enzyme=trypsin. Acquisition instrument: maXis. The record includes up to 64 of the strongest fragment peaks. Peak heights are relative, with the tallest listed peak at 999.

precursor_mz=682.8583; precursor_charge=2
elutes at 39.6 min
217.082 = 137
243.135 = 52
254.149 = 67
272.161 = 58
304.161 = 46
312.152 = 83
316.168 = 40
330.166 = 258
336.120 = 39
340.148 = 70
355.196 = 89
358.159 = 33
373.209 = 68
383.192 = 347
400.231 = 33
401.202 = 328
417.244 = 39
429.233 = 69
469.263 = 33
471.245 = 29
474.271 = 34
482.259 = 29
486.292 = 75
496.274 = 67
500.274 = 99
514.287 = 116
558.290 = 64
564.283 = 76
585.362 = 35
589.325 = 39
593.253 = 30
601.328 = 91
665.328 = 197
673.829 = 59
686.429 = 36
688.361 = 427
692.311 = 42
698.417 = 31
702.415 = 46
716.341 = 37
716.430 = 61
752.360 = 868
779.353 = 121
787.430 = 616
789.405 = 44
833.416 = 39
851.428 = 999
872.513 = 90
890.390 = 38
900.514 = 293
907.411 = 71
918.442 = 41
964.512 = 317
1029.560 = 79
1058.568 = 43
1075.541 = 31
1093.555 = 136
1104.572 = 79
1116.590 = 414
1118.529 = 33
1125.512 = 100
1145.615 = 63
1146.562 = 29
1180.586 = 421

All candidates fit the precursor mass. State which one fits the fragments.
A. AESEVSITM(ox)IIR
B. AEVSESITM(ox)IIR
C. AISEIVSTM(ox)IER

C. How many b and y ions does each candidate match? 1 for A, 1 for B and 12 for C.

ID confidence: secure
Annotation: int. SE (217.08) | int. EI (243.14) | b_3-18 (254.15) | b_3 (272.16) | y_2 (304.16) | int. ISE-18 (312.15) | int. ISE (330.17) | int. STM(ox) (336.12) | a_4 (373.21) | b_4-18 (383.19) | b_4 (401.20) | y_3 (417.24) | int. SEIV (429.23) | a_5 (486.29) | b_5-18 (496.27) | b_5 (514.29) | y_4 (564.28) | y_5-64 (601.33) | y_5 (665.33) | y_6-64 (688.36) | y_6 (752.36) | y_7-64 (787.43) | y_7-18 (833.42) | y_7 (851.43) | y_8-64 (900.51) | y_8 (964.51) | y_9-64 (1029.56) | y_9-18 (1075.54) | y_9 (1093.56) | y_10-64 (1116.59) | y_10 (1180.59)